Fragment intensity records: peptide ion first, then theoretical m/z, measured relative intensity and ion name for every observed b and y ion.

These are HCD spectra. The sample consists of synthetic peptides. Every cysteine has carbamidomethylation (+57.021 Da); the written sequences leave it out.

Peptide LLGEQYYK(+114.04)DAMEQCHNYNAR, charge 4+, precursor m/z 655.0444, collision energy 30
175.119 8 y1
227.175 34 b2
246.156 3 y2
284.197 5 b3
360.199 7 y3
387.686 6 y6^2
413.239 3 b4
467.701 8 y7^2
523.262 9 y4
531.730 8 y8^2
541.298 3 b5
584.251 10 y13^3
596.252 18 y9^2
637.305 20 y5
638.605 17 y14^3
648.317 2 b10^2
661.772 33 y10^2
692.960 15 y15^3
697.290 47 y11^2
704.361 5 b6
735.646 11 y16^3
754.804 100 y12^2
774.364 19 y6
778.660 11 y17^3
797.667 78 y18^3
835.362 35 y19^3
875.873 64 y13^2
934.395 12 y7
957.404 70 y14^2
1038.936 51 y15^2
1062.453 8 y8
1102.965 5 y16^2
1191.496 7 y9
1393.574 2 y11
1508.600 3 y12

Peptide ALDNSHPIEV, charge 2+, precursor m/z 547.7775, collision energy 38
118.086 67 y1
185.128 93 b2
247.129 21 y2
300.155 18 b3
360.213 8 y3
457.266 100 y4
501.230 5 b5
594.325 13 y5
638.289 33 b6
681.357 11 y6
735.342 10 b7
795.400 18 y7
848.426 13 b8
910.427 77 y8
977.469 10 b9
1023.511 5 y9

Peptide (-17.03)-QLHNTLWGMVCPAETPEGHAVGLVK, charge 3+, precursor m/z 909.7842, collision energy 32
147.113 19 y1
246.181 15 y2
359.265 3 y3
362.182 29 b3
362.229 4 y7^2
390.740 3 y8^2
416.287 21 y4
438.722 3 b7^2
455.261 1 y9^2
467.233 12 b8^2
476.225 32 b4
503.788 37 y10^2
515.355 15 y5
532.753 5 b9^2
554.311 15 y11^2
577.273 63 b5
582.287 6 b10^2
586.392 20 y6
618.833 3 y12^2
654.351 3 y13^2
690.357 69 b6
702.878 27 y14^2
723.451 10 y7
780.473 24 y8
782.893 15 y15^2
876.436 35 b7
909.515 13 y9
933.458 92 b8
1006.568 100 y10
1019.498 3 y19^2
1064.498 56 b9
1106.999 2 b20^2
1107.616 34 y11
1163.567 33 b10
1236.658 19 y12
1307.695 11 y13
1323.597 20 b11
1404.748 51 y14
1564.779 7 y15
1620.730 2 b14
1663.847 2 y16

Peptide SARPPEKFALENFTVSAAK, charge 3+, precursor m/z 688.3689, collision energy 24
147.113 33 y1
315.178 67 b3
457.248 67 b8^2
492.767 67 b9^2
549.309 33 b10^2
576.335 33 y6
613.830 67 b11^2
638.326 33 b6
766.421 33 b7
837.446 100 y8
966.489 100 y9
1079.573 67 y10
1150.610 67 y11

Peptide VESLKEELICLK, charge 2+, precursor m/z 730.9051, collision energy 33
147.113 46 y1
229.118 88 b2
260.197 44 y2
316.150 87 b3
420.228 100 y3
429.234 7 b4
464.753 3 b8^2
516.792 46 y8^2
521.295 2 b9^2
533.312 34 y4
557.329 6 b5
573.334 15 y9^2
601.310 2 b10^2
616.850 83 y10^2
646.396 26 y5
681.371 42 y11^2
686.372 17 b6
775.438 39 y6
815.415 17 b7
904.481 94 y7
928.499 28 b8
1032.576 64 y8
1041.583 23 b9
1145.660 14 y9
1201.613 9 b10
1232.692 35 y10
1314.697 3 b11
1361.734 4 y11